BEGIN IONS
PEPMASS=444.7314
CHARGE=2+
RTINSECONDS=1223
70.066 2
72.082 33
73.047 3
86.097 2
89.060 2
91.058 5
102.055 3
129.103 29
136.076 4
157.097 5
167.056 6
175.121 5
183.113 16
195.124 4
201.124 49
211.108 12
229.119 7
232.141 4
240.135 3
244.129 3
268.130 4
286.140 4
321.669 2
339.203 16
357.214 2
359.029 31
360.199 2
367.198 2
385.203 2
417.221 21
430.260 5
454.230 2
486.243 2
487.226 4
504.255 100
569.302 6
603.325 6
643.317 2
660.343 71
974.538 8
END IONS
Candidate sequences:
1) EVGVSGQGR: secure, 99%
Formula: C35H61N13O14
Precursor error: +2.4 ppm
Intensity explained: 76%
Cleavages seen: 7 of 8
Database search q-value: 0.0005
Protein: Protein unc-45 homolog A (UNC45A, Q9H3U1)
Residues: 304-312
Organism: Homo sapiens
Precursor neutral mass: 887.448 Da
Marked peaks: immonium V (72.082), a1+ (102.055), int. VG-CO (129.103), int. VG (157.097), y1+ (175.121), a2+ (201.124), b2-H2O+ (211.108), b2+ (229.119), y2+ (232.141), int. GVS (244.129), b3-H2O+ (268.130), b3+ (286.140), y7-H2O++ (321.669), y3+ (360.199), b4-H2O+ (367.198), y4+ (417.221), b5-H2O+ (454.230), y5-H2O+ (486.243), y5-NH3+ (487.226), y5+ (504.255), y6+ (603.325), y7-NH3+ (643.317), y7+ (660.343)

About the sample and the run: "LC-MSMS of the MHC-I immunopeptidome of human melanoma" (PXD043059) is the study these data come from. The biological material was derived from Homo sapiens. Experimental condition: extract: MHC class I immunoprecipitated peptides. Protease: none. These spectra were measured on orbitrap.